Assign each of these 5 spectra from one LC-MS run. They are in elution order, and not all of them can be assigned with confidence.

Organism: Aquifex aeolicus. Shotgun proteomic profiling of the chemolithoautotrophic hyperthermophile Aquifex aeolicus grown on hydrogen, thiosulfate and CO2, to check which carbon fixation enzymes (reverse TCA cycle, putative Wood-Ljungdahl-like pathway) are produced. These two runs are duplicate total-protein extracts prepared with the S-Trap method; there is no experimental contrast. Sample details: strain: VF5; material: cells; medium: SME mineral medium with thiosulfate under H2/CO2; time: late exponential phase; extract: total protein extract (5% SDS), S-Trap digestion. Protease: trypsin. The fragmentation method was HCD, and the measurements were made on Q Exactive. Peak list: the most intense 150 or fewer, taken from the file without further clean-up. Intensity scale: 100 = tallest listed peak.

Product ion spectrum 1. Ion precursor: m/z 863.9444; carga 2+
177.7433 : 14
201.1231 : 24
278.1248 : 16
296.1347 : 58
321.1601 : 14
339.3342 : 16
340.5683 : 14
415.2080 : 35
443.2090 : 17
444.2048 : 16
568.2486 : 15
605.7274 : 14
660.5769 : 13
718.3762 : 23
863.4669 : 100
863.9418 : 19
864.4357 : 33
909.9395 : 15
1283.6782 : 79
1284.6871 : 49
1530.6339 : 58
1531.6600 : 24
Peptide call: GTHFPINSPEELKEK isolated at M+1 (60%)
Assigned peaks:
| m/z | ion |
|---|---|
| 1283.6782 | y11 |
| 296.1347 | b3 +GTH |
| 443.2090 | b4 +F |
| 278.1248 | b3-H2O |
| 415.2080 | a4 |
| 1284.6871 | y11 13C |

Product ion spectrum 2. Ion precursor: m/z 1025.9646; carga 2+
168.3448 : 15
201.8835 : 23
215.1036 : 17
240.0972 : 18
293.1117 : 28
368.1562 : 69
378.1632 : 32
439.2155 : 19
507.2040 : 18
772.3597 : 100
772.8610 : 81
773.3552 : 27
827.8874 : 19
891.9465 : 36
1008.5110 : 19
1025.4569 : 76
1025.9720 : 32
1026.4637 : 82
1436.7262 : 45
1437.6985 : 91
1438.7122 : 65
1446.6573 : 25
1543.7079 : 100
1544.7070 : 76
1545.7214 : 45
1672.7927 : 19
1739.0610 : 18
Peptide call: VDYEPSEEEIKEYYEK isolated at M+1 (90%)
Formula: C92H132N18O35
Calculated monoisotopic mass: 2048.9102 Da
Source protein: PpiC domain-containing protein (aq_592, O66854)
Residues: 194-209
Order taken from the database: V1-D2, S6-Y13, Y14-K16
Assigned peaks:
| m/z | ion |
|---|---|
| 439.2155 | y3 +YEK |
| 1446.6573 | y11 |
| 1543.7079 | y12 +P |
| 772.3597 | y12²⁺ |
| 215.1036 | b2 +VD |
| 378.1632 | b3 +Y |
| 507.2040 | b4 +E |
| 1025.4569 | parent²⁺ |
| 293.1117 | int(YE) |
| 772.8610 | y12²⁺ 13C |
| 1544.7070 | y12 13C |
| 1545.7214 | y12 13C2 |

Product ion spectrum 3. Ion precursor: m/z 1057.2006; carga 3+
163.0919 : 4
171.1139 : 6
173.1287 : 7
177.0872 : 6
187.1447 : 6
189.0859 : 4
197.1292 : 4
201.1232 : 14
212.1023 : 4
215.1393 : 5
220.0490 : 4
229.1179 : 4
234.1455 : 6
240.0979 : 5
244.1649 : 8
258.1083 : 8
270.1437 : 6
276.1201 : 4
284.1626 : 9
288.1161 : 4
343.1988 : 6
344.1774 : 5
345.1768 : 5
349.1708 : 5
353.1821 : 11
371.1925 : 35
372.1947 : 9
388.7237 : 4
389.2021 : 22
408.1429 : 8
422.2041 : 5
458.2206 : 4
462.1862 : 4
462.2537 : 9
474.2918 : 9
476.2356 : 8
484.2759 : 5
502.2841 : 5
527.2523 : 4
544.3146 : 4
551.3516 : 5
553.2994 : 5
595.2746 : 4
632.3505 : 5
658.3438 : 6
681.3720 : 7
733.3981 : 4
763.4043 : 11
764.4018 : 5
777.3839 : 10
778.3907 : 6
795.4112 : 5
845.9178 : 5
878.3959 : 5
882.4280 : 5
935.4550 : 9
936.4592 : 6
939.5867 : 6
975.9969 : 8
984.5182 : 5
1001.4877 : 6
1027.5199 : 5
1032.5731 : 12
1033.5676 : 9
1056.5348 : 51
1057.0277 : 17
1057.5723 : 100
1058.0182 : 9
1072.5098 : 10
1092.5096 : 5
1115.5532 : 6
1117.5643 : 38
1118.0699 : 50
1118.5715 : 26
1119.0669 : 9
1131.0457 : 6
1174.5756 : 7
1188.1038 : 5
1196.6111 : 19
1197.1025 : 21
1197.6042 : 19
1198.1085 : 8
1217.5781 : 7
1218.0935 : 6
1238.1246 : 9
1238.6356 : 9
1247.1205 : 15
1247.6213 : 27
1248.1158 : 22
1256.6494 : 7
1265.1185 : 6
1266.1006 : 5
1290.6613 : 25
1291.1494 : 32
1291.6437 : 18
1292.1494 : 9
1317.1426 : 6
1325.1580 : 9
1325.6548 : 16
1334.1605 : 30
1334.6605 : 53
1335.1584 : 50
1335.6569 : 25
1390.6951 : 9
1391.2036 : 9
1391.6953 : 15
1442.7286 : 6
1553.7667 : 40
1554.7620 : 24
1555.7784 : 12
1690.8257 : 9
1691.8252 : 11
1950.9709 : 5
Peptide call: ISSTLSSTGTPSVFLHPAEALHGDMGLLDSK isolated at M+1 (99%)
Formula: C138H222N36O47S
Calculated monoisotopic mass: 3167.5809 Da
Source protein: Uncharacterized phosphosugar isomerase aq_1546 (aq_1546, O67500)
Residues: 61-91
Order taken from the database: I1-S2, S3-T4, G9-T10, P11-V13, F14-L15, P17-E19, A20-L21, G23-D24, G26-L27, S30-K31
Assigned peaks:
| m/z | ion |
|---|---|
| 234.1455 | y2 +SK |
| 349.1708 | y3 +D |
| 462.2537 | y4 +L |
| 632.3505 | y6 +GL |
| 763.4043 | y7 +M |
| 1072.5098 | y10 +HGD |
| 1256.6494 | y12 +AL |
| 1553.7667 | y15 +PAE |
| 1690.8257 | y16 +H |
| 845.9178 | y16²⁺ |
| 1950.9709 | y18 +FL |
| 975.9969 | y18²⁺ |
| 1196.6111 | y23²⁺ |
| 1247.1205 | y24²⁺ +T |
| 1290.6613 | y25²⁺ +S |
| 1334.1605 | y26²⁺ +S |
| 1390.6951 | y27²⁺ +L |
| 201.1232 | b2 +IS |
| 389.2021 | b4 +ST |
| 502.2841 | b5 +L |
| 777.3839 | b8 +SST |
| 935.4550 | b10 +GT |
| 1117.5643 | b22²⁺ |
| 1188.1038 | y23-NH3²⁺ |
| 1238.1246 | y24-H2O²⁺ |
| 1325.1580 | y26-H2O²⁺ |
| 1325.6548 | y26-NH3²⁺ |
| 270.1437 | b3-H2O |
| 371.1925 | b4-H2O |
| 484.2759 | b5-H2O |
| 658.3438 | b7-H2O |
| 173.1287 | a2 |
| 474.2918 | a5 |
| 171.1139 | int(GL) |
| 187.1447 | int(TL-CO) |
| 189.0859 | int(ST) |
| 197.1292 | int(TL-H2O) |
| 215.1393 | int(TL) |
| 229.1179 | int(LD) |
| 258.1083 | int(SST-H2O) |
| 276.1201 | int(SST) |
| 284.1626 | int(PSV) |
| 544.3146 | int(PSVFL) |
| 681.3720 | int(PSVFLH) |
| 372.1947 | b4-H2O 13C |
| 764.4018 | y7 13C |
| 778.3907 | b8 13C |
| 936.4592 | b10 13C |
| 1118.0699 | b22²⁺ 13C |
| 1118.5715 | b22²⁺ 13C2 |
| 1119.0669 | b22²⁺ 13C3 |
| 1197.1025 | y23²⁺ 13C |
| 1197.6042 | y23²⁺ 13C2 |
| 1198.1085 | y23²⁺ 13C3 |
| 1238.6356 | y24-H2O²⁺ 13C |
| 1247.6213 | y24²⁺ 13C |
| 1248.1158 | y24²⁺ 13C2 |
| 1334.6605 | y26²⁺ 13C |
| 1335.1584 | y26²⁺ 13C2 |
| 1335.6569 | y26²⁺ 13C3 |
| 1391.2036 | y27²⁺ 13C |
| 1391.6953 | y27²⁺ 13C2 |
| 1554.7620 | y15 13C |
| 1555.7784 | y15 13C2 |
| 1691.8252 | y16 13C |

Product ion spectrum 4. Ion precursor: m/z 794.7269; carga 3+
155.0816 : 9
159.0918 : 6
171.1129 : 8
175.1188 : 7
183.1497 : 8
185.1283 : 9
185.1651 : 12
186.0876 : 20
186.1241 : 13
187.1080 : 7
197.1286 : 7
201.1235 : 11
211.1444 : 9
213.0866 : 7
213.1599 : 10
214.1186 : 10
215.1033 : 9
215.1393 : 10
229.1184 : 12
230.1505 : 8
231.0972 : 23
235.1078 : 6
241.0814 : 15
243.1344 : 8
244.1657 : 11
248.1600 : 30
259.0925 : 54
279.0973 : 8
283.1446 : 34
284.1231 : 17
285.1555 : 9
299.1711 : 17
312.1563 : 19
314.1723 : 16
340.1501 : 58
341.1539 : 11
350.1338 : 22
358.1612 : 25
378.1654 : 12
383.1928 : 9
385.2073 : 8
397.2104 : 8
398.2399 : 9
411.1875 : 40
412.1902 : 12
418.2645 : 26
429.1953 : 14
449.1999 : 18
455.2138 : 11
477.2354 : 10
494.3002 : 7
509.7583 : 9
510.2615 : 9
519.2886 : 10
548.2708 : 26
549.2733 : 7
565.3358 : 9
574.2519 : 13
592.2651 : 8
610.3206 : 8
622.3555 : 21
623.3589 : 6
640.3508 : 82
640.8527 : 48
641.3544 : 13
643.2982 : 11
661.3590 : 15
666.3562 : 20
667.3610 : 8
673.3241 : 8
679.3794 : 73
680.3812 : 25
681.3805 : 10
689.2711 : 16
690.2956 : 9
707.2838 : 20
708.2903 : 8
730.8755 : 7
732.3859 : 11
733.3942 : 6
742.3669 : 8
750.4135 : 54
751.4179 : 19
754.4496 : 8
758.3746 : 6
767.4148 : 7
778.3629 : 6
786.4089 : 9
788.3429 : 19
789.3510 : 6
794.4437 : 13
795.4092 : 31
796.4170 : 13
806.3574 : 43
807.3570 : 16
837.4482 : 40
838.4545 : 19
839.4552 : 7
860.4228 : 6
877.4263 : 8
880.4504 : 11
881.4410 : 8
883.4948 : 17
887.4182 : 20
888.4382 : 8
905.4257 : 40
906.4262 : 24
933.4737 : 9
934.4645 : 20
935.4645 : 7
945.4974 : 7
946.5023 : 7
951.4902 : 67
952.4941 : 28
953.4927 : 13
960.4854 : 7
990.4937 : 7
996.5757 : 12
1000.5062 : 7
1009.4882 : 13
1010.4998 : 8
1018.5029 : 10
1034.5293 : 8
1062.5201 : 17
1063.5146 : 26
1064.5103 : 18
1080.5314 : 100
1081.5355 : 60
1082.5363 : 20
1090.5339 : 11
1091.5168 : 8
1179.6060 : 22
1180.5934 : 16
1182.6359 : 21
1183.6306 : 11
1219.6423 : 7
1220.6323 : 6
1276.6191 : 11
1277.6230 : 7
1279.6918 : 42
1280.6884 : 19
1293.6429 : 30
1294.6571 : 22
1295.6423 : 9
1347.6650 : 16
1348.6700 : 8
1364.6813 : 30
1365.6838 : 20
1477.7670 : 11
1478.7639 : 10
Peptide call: EEVAYDVVIANVENSAGGFGITK (90%)
Formula: C105H164N26O37
Calculated monoisotopic mass: 2381.1751 Da
Source protein: TIGR00282 family metallophosphoesterase (aq_1794, O67663)
Residues: 27-49
Order taken from the database: G20-I21, T22-K23
Assigned peaks:
| m/z | ion |
|---|---|
| 248.1600 | y2 +TK |
| 418.2645 | y4 +GI |
| 565.3358 | y5 +F |
| 622.3555 | y6 +G |
| 679.3794 | y7 +G |
| 750.4135 | y8 +A |
| 837.4482 | y9 +S |
| 951.4902 | y10 +N |
| 1080.5314 | y11 +E |
| 1179.6060 | y12 +V |
| 1293.6429 | y13 +N |
| 1364.6813 | y14 +A |
| 1477.7670 | y15 +I |
| 259.0925 | b2 +EE |
| 358.1612 | b3 +V |
| 429.1953 | b4 +A |
| 592.2651 | b5 +Y |
| 707.2838 | b6 +D |
| 806.3574 | b7 +V |
| 905.4257 | b8 +V |
| 1018.5029 | b9 +I |
| 230.1505 | y2-H2O |
| 201.1235 | y4-NH3²⁺ |
| 933.4737 | y10-H2O |
| 934.4645 | y10-NH3 |
| 1062.5201 | y11-H2O |
| 1063.5146 | y11-NH3 |
| 1276.6191 | y13-NH3 |
| 1347.6650 | y14-NH3 |
| 730.8755 | y15-NH3²⁺ |
| 241.0814 | b2-H2O |
| 340.1501 | b3-H2O |
| 411.1875 | b4-H2O |
| 574.2519 | b5-H2O |
| 689.2711 | b6-H2O |
| 788.3429 | b7-H2O |
| 887.4182 | b8-H2O |
| 1000.5062 | b9-H2O |
| 231.0972 | a2 |
| 778.3629 | a7 |
| 877.4263 | a8 |
| 171.1129 | int(VA) |
| 185.1283 | int(IA) |
| 185.1651 | int(VI-CO) |
| 186.0876 | int(AN) |
| 186.1241 | int(NV-CO) |
| 187.1080 | int(DV-CO) |
| 197.1286 | int(IT-H2O) |
| 213.1599 | int(VI) |
| 214.1186 | int(NV) |
| 215.1033 | int(DV) |
| 215.1393 | int(IT) |
| 229.1184 | int(EV) |
| 235.1078 | int(AY) |
| 279.0973 | int(YD) |
| 285.1555 | int(ANV) |
| 299.1711 | int(IAN) |
| 314.1723 | int(DVV) |
| 350.1338 | int(AYD) |
| 378.1654 | int(YDV) |
| 398.2399 | int(VIAN) |
| 449.1999 | int(VAYD) |
| 477.2354 | int(YDVV) |
| 341.1539 | b3-H2O 13C |
| 412.1902 | b4-H2O 13C |
| 623.3589 | y6 13C |
| 680.3812 | y7 13C |
| 681.3805 | y7 13C2 |
| 708.2903 | b6 13C |
| 751.4179 | y8 13C |
| 789.3510 | b7-H2O 13C |
| 807.3570 | b7 13C |
| 838.4545 | y9 13C |
| 839.4552 | y9 13C2 |
| 906.4262 | b8 13C |
| 935.4645 | y10-NH3 13C |
| 952.4941 | y10 13C |
| 953.4927 | y10 13C2 |
| 1064.5103 | y11-NH3 13C |
| 1081.5355 | y11 13C |
| 1082.5363 | y11 13C2 |
| 1277.6230 | y13-NH3 13C |
| 1294.6571 | y13 13C |
| 1348.6700 | y14-NH3 13C |
| 1365.6838 | y14 13C |
| 1478.7639 | y15 13C |

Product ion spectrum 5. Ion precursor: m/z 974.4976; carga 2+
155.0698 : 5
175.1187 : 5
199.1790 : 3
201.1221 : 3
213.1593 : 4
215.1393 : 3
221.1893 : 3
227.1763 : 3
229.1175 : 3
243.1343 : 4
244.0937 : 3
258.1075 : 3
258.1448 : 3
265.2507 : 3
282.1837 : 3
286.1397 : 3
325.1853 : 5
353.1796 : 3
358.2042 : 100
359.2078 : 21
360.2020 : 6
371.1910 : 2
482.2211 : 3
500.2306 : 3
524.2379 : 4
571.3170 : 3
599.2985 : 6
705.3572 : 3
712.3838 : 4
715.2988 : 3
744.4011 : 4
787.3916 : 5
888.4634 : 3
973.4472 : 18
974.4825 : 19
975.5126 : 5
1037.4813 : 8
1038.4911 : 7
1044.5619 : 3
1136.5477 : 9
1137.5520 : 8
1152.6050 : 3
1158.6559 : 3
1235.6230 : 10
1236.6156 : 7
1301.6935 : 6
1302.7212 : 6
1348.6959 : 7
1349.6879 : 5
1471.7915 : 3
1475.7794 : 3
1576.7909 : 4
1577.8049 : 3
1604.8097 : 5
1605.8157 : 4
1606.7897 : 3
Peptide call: ELGAEVIVVGDELVDFDK isolated at M+1 (90%)
Formula: C87H139N19O31
Calculated monoisotopic mass: 1945.9884 Da
Source protein: 2,5-diamino-6-ribosylamino-4(3H)-pyrimidinone 5'-phosphate reductase (ribD2, O66747)
Residues: 118-135
Order taken from the database: E1-L2, G3-A4, G10-V14, D15-K18
Assigned peaks:
| m/z | ion |
|---|---|
| 524.2379 | y4 |
| 1037.4813 | y9 |
| 1136.5477 | y10 +V |
| 1235.6230 | y11 +V |
| 1348.6959 | y12 +I |
| 1576.7909 | y14 +EV |
| 243.1343 | b2 +EL |
| 371.1910 | b4 +GA |
| 500.2306 | b5 +E |
| 599.2985 | b6 +V |
| 712.3838 | b7 +I |
| 353.1796 | b4-H2O |
| 482.2211 | b5-H2O |
| 215.1393 | a2 |
| 258.1075 | int(GAE) |
| 1038.4911 | y9 13C |
| 1137.5520 | y10 13C |
| 1236.6156 | y11 13C |
| 1349.6879 | y12 13C |
| 1577.8049 | y14 13C |